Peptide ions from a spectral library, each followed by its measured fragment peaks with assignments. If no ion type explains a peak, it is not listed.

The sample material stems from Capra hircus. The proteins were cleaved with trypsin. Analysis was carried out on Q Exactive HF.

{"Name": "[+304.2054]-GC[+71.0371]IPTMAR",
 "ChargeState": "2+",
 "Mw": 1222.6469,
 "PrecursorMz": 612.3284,
 "masses": [104.0532,112.0872,158.0933,175.1191,229.1284,312.1392,330.1494,360.1698,362.2310,401.1847,443.2352,508.2788,536.2748,558.2693,575.2979,621.3663,649.3608,688.3829,862.4279],
 "heights": [262,175,181,999,158,148,313,206,408,133,145,391,643,618,795,298,401,275,344],
 "ion": ["imm(M)","imm(R-NH3)","y1-NH3","y1","y2-NH3","int(PTM-H2O)","int(PTM)","y3-NH3","b1","int(PTMA)","int(IPTM)","a2","b2","y5-NH3","y5","a3","b3","y6","y7"]}
Est. probability: 0.90